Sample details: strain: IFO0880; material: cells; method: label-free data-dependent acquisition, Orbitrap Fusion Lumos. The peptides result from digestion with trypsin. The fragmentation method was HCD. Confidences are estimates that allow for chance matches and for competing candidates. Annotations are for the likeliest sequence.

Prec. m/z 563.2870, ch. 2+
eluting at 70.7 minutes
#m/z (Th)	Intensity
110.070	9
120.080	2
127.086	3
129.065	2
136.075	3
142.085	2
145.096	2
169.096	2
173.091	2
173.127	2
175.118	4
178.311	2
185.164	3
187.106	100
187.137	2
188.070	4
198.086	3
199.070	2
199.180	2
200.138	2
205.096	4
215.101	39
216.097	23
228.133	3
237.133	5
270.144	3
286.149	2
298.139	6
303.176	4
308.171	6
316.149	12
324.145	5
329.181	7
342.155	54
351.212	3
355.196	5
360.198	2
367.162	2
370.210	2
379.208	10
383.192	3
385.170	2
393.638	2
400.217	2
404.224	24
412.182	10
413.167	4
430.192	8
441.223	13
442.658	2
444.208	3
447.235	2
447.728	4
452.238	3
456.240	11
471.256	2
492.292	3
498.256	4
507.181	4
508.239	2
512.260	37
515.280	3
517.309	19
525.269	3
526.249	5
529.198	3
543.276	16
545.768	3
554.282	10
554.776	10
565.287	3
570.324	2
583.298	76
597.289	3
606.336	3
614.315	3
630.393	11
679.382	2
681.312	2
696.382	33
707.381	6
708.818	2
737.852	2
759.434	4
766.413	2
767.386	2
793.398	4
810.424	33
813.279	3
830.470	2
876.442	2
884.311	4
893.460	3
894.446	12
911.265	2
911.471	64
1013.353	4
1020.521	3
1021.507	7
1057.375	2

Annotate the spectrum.
205.096 y1 +W; 342.155 y2 +H; 441.223 y3 +V; 512.260 y4 +A; 583.298 y5 +A; 696.382 y6 +L; 810.424 y7 +N; 911.471 y8 +T; 456.240 y8++; 215.101 b2 +DV; 316.149 b3 +T; 430.192 b4 +N; 543.276 b5 +L; 614.315 b6 +A; 324.145 y2-H2O; 793.398 y7-NH3; 893.460 y8-H2O; 894.446 y8-NH3; 447.235 y8-H2O++; 447.728 y8-NH3++; 298.139 b3-H2O; 412.182 b4-H2O; 413.167 b4-NH3; 525.269 b5-H2O; 526.249 b5-NH3; 597.289 b6-NH3; 766.413 b8-H2O; 767.386 b8-NH3; 452.238 b9-H2O++; 187.106 a2; 515.280 a5; 554.282 parent-H2O++; 554.776 parent-NH3++; 198.086 int. TN-H2O; 200.138 int. NL-CO; 216.097 int. TN; 228.133 int. NL; 237.133 int. VH; 308.171 int. AVH; 329.181 int. TNL; 370.210 int. NLAA; 379.208 int. AAVH; 400.217 int. TNLA; 110.070 immonium H

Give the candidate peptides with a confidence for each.
DVTNLAAVHW (confidence 99%)

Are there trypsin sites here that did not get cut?
Missed sites: 0.

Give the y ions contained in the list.
y1, y2, y3, y4, y5, y6, y7 and y8.

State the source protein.
linoleate 8R-lipoxygenase (Rt10032_c10g4167, A0A511KIE4, Rhodotorula toruloides), residues 778 to 787 (shared; other genes: 2).

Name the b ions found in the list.
b2, b3, b4, b5 and b6.